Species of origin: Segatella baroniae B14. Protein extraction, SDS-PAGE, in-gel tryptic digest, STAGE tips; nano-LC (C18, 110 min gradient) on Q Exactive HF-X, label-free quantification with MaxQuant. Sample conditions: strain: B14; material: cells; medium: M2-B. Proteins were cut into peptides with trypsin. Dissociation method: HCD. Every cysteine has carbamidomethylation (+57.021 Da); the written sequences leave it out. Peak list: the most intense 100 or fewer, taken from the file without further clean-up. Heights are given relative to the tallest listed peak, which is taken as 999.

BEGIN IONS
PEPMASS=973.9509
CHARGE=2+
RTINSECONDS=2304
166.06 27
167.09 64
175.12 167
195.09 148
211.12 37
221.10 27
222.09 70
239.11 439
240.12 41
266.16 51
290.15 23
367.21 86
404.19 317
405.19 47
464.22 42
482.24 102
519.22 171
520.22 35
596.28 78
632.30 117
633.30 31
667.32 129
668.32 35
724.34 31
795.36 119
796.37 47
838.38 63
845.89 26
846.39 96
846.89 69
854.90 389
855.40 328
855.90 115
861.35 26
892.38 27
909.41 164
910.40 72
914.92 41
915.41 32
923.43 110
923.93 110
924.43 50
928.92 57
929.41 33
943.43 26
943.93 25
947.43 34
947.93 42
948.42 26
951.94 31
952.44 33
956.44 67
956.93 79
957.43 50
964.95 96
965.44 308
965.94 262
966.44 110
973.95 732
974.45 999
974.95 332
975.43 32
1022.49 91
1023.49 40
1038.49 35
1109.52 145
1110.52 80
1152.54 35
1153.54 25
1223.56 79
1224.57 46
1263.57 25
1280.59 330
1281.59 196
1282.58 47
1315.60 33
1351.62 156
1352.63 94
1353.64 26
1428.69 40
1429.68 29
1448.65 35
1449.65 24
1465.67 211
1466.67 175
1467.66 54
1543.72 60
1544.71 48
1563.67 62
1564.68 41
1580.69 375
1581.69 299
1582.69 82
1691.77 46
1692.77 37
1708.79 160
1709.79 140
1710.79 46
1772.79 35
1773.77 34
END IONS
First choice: THKDNAGNSLNYIDNDR
Reliability: 99%
Other possibilities: -
Mods: none
Chemical formula: C79H123N27O31
Calculated mass: 1945.8878 Da
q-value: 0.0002
Source protein: Uncharacterized protein (PBR_0730, D8DT51)
Protein positions: 76-92
Protein's organism: Segatella baroniae
Fragment assignments:
y1	175.12
y2	290.15
y3	404.19
y4	519.22
y5	632.30
y6	795.36
y7	909.41
y8	1022.49
y9	1109.52
y10	1223.56
y11	1280.59
y12	1351.62
y13	1465.67
y14	1580.69
y15	1708.79
y15²⁺	854.90
y16²⁺	923.43
b2	239.11
b3	367.21
b4	482.24
b5	596.28
b6	667.32
b7	724.34
b8	838.38
b10	1038.49
b11	1152.54
b12	1315.60
b13	1428.69
b14	1543.72
b16	1772.79
y7-NH3	892.38
y13-NH3	1448.65
y14-NH3	1563.67
y15-NH3	1691.77
y15-H2O²⁺	845.89
y15-NH3²⁺	846.39
y16-NH3²⁺	914.92
b2-H2O	221.10
b4-H2O	464.22
a2	211.12
precursor-H2O²⁺	964.95
precursor-NH3²⁺	965.44
precursor²⁺	973.95
int(HK)	266.16
b2 M+1	240.12
y3 M+1	405.19
y4 M+1	520.22
y5 M+1	633.30
b6 M+1	668.32
y6 M+1	796.37
y15-NH3²⁺ M+1	846.89
y15²⁺ M+1	855.40
y15²⁺ M+2	855.90
y7 M+1	910.40
y16-NH3²⁺ M+1	915.41
y16²⁺ M+1	923.93
y16²⁺ M+2	924.43
precursor-NH3²⁺ M+1	965.94
precursor-NH3²⁺ M+2	966.44
precursor²⁺ M+1	974.45
precursor²⁺ M+2	974.95
y8 M+1	1023.49
y9 M+1	1110.52
b11 M+1	1153.54
y10 M+1	1224.57
y11 M+1	1281.59
y11 M+2	1282.58
y12 M+1	1352.63
y12 M+2	1353.64
b13 M+1	1429.68
y13-NH3 M+1	1449.65
y13 M+1	1466.67
y13 M+2	1467.66
b14 M+1	1544.71
y14-NH3 M+1	1564.68
y14 M+1	1581.69
y14 M+2	1582.69
y15-NH3 M+1	1692.77
y15 M+1	1709.79
y15 M+2	1710.79